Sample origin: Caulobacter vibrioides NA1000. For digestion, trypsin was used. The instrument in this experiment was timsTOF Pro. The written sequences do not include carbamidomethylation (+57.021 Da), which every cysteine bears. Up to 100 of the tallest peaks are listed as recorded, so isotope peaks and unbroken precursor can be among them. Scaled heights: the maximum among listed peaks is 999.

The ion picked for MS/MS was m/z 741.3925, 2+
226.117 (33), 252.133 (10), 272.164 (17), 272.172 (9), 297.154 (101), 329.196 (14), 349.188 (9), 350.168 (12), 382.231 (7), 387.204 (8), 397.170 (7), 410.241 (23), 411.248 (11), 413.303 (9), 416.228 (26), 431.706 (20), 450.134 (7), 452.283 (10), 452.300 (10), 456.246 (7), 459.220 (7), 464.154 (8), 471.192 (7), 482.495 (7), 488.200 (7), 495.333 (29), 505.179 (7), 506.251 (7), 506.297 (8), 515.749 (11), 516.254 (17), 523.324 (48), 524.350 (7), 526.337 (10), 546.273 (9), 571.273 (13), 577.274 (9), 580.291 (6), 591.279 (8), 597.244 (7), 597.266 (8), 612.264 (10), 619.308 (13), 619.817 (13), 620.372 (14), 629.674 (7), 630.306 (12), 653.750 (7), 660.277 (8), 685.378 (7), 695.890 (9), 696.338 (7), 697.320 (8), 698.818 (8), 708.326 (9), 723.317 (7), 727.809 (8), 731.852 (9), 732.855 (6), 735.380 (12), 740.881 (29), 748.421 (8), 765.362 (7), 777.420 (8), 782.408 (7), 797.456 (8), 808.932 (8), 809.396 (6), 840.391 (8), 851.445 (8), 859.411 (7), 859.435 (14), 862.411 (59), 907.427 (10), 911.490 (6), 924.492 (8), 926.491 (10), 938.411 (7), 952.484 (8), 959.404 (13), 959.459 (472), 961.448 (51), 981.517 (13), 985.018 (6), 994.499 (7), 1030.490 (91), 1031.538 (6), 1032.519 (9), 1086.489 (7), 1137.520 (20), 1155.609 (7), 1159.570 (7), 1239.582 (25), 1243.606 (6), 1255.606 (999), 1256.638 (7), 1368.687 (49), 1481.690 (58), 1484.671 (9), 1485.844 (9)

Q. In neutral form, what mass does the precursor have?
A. 1480.770 Da, found by subtracting 1.00728 from the m/z and multiplying the difference by 2.

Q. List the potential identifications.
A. {"ILPQAPPGYESPGR": "99%"}

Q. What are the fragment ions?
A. int PQ 226.117, int PPG 252.133, int PQA 297.154, y3 329.196, int LPQA 410.241, int LPQA M+1 411.248, y4 416.228, y8^2+ 431.706, b4 452.283, a5 495.333, b5-NH3 506.297, y10^2+ 515.749, b5 523.324, y11-NH3^2+ 571.273, y12-H2O^2+ 619.308, b6 620.372, y6 708.326, y7 765.362, y8 862.411, y9 959.459, y10 1030.490, y12 1255.606, y13 1368.687

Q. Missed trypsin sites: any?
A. None were missed.